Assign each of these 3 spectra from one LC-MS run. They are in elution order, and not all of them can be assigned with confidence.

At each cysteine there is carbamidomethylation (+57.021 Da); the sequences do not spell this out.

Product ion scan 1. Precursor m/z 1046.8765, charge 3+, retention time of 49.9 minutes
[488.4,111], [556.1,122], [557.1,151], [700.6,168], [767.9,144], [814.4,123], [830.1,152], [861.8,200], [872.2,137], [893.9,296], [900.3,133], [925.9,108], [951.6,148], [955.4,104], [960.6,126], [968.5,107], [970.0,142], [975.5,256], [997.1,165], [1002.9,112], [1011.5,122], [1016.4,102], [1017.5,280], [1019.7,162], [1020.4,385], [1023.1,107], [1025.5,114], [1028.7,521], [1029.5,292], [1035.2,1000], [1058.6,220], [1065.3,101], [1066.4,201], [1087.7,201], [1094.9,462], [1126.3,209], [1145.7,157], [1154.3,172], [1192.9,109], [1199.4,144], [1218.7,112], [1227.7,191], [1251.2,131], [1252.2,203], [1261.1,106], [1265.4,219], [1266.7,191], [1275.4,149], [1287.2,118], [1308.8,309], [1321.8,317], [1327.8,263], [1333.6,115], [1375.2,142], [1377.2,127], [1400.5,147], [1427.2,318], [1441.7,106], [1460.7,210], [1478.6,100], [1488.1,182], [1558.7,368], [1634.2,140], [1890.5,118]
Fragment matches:
y7	814.4
y9 +DE	1058.6
y14	1558.7
y18^2+	1017.5
y21^2+ +FTD	1199.4
y22^2+ +G	1227.7
y24^2+ +EA	1327.8
y26^2+ +LD	1441.7
b18-H2O^2+	975.5
b23-H2O^2+	1261.1
y12 or b13-NH3	1400.5
Candidates, best first:
* QQLDEAGFTDAKIYASNDLDELTILNLK - 90%
Modified residues: none
Share of listed intensity explained: 18%
Species: Trichococcus patagoniensis

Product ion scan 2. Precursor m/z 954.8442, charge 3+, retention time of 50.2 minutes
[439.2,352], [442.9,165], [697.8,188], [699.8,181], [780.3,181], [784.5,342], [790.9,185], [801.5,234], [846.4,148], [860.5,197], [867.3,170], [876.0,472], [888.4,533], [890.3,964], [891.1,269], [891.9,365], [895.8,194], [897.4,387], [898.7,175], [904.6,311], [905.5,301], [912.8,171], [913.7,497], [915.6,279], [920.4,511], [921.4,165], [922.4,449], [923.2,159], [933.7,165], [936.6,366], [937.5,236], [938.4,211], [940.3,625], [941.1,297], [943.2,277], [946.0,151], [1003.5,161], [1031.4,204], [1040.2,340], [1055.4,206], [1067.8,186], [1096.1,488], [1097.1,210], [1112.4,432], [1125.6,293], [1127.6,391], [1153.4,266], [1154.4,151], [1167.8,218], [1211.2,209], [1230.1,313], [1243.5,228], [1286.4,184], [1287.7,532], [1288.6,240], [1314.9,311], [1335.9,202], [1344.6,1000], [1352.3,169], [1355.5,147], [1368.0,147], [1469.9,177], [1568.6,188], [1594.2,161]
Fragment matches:
y7	784.5
y10 +VGD	1055.4
y11 +G	1112.4
y14^2+ +DGI	699.8
b7	801.5
b15^2+	790.9
b17^2+ +GI	876.0
b18^2+ +G	904.6
b21^2+ +VGD	1040.2
b27^2+	1344.6
b27-H2O^2+	1335.9
Candidates, best first:
* MHM[+15.9949]TGQVPAGNVLIDGIGVGDIGNIVLR - 50%
* M[+15.9949]HMTGQVPAGNVLIDGIGVGDIGNIVLR - 40%
Localization is not certain.
Species: Trichococcus patagoniensis

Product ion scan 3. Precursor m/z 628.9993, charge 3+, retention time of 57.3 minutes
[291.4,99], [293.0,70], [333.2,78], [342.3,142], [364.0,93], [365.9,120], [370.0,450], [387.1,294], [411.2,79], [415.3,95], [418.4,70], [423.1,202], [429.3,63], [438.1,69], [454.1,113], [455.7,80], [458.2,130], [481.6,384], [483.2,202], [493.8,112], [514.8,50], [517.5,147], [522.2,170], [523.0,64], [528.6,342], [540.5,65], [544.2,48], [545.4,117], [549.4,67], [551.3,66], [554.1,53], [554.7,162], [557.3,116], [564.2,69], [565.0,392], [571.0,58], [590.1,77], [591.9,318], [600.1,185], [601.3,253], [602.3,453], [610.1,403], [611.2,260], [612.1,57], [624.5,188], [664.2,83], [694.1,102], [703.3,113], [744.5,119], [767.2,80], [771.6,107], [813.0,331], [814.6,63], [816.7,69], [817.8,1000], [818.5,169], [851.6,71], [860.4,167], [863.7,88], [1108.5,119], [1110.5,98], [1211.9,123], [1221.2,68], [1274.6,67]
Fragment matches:
y3 +YLK	423.1
y4 +Q	551.3
y5 +L	664.2
y14^2+	817.8
b8^2+	454.1
b10 +AM	1108.5
b10^2+	554.7
b11-H2O^2+	602.3
Candidates, best first:
* SYTPQEISAMILQYLK - 90%
Modified residues: none
Share of listed intensity explained: 22%
Species: Trichococcus patagoniensis

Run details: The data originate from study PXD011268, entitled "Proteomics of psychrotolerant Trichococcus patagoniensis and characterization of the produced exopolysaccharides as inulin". The sample comes from Trichococcus patagoniensis. Conditions of this sample: strain: DSM 18806T; material: cells; treatment: growth at 30 °C; extract: French press lysate, in-gel tryptic digest; fraction: gel slice b. Digestion: trypsin. The instrument was LTQ Orbitrap, and the fragmentation method was CID. Fragment masses are of low resolution, good to about 0.5 m/z.